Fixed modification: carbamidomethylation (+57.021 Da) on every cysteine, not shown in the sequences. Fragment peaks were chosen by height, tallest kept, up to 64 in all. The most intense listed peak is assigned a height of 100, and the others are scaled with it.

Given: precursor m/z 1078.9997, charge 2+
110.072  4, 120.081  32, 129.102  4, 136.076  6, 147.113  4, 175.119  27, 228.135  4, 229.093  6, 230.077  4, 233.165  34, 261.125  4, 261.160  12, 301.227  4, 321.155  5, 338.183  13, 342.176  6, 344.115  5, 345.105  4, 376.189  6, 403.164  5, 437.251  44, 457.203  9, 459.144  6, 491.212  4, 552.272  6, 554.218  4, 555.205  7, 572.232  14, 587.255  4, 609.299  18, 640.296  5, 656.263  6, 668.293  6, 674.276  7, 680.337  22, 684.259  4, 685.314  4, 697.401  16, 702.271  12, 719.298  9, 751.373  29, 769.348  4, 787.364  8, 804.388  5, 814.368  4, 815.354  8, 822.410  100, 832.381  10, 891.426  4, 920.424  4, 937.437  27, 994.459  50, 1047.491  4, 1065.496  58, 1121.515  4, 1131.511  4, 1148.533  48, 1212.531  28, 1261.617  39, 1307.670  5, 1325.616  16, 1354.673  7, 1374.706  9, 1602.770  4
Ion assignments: 120.081 [F immonium], 136.076 [Y immonium], 175.119 [y1], 228.135 [NL internal], 229.093 [GGN internal], 230.077 [DGG internal], 233.165 [a2], 261.125 [LM[+15.9949] internal], 261.160 [b2], 321.155 [y2-17], 338.183 [y2], 342.176 [GGNL internal], 345.105 [DDGG internal], 376.189 [b3], 437.251 [y3], 491.212 [b4], 552.272 [y4], 609.299 [y5], 680.337 [y6], 702.271 [b7-17], 719.298 [b7], 751.373 [y7], 804.388 [a8], 814.368 [b8-18], 815.354 [b8-17], 822.410 [y8], 832.381 [b8], 937.437 [y9], 994.459 [y10], 1047.491 [y11-18], 1065.496 [y11], 1148.533 [y12-64], 1212.531 [y12], 1261.617 [y13-64], 1325.616 [y13], 1374.706 [y14-64]
Best hit: FIDDGGNLLM[+15.9949]AGN[+0.9840]AAAGDVYR
P(correct): 0.99
Not ruled out: nothing close
Monoisotopic mass: 2155.9844 Da
Mass error: +0.2 ppm
Bond coverage: 17 of 20
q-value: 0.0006
Measured neutral mass: 2155.985 Da

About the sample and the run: The study's record names Spodoptera frugiperda and Trichoplusia ni. Experimental condition: strain: Sf21; material: cells; extract: tryptic peptides, high pH reversed-phase prefractionated; method: MaxQuant Andromeda peak list, HCD FTMS. Proteolysis was carried out with trypsin. Processing: isotope clusters collapsed and converted to charge 1; other peaks left as measured.